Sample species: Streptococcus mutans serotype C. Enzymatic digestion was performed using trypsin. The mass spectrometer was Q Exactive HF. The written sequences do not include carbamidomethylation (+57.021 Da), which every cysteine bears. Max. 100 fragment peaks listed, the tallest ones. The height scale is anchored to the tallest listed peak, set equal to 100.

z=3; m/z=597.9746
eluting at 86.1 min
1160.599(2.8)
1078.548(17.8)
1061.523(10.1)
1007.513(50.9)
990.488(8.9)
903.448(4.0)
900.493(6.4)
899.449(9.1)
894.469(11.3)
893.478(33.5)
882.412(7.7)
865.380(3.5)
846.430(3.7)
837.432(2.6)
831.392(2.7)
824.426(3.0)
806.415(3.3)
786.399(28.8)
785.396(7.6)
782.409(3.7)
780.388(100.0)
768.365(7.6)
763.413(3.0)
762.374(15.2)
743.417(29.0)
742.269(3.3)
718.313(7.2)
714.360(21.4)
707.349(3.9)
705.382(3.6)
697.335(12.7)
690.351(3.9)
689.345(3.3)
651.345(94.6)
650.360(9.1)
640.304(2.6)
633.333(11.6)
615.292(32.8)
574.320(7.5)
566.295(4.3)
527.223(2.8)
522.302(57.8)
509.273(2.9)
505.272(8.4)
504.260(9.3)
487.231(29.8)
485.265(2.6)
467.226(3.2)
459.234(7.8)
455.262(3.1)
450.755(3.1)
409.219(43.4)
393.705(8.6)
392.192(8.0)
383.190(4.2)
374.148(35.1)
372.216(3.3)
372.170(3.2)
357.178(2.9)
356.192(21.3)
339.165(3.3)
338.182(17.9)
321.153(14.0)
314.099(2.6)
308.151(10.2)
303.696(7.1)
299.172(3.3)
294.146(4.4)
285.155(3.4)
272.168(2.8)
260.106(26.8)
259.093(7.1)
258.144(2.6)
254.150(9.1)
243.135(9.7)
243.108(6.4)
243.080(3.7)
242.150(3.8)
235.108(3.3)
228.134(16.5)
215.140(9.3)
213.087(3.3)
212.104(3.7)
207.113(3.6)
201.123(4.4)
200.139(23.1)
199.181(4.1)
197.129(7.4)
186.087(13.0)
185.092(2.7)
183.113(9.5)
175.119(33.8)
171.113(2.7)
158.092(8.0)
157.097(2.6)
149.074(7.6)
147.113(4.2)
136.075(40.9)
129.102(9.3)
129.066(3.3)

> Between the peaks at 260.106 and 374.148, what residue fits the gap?
Here the gap is 114.042, a match for asparagine (N) with its residue mass of 114.043.

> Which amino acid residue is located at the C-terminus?
Residue: arginine (R).

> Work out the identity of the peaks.
136.075 = immonium Y, 158.092 = y1-NH3, 171.113 = int(VA), 175.119 = y1, 186.087 = int(AN), 200.139 = int(NL-CO), 207.113 = int(AY-CO), 215.140 = int(LE-CO), 228.134 = int(NL), 235.108 = int(AY), 242.150 = int(LQ), 243.080 = b2-NH3, 243.108 = int(QN), 243.135 = int(LE), 259.093 = int(EE), 260.106 = b2, 285.155 = int(VAN), 299.172 = int(QVA), 321.153 = y2-NH3, 338.182 = y2, 339.165 = int(NLE-H2O), 356.192 = int(QNL), 357.178 = int(NLE), 374.148 = b3, 392.192 = y3-NH3, 409.219 = y3, 455.262 = int(NLQV), 459.234 = a4, 487.231 = b4, 504.260 = y8++, 505.272 = y4-NH3, 522.302 = y4, 615.292 = b5, 633.333 = y5-H2O, 651.345 = y5, 697.335 = b6-NH3, 714.360 = b6, 762.374 = y6-H2O, 768.365 = b7-NH3, 780.388 = y6, 785.396 = b7, 882.412 = b8-NH3, 893.478 = y7, 990.488 = y8-NH3, 1007.513 = y8, 1061.523 = y9-NH3, 1078.548 = y9, 1160.599 = y10-NH3

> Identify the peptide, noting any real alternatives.
MQNLQVANLEEIAYR (99%)

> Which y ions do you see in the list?
y1, y2, y3, y4, y5, y6, y7, y8 and y9.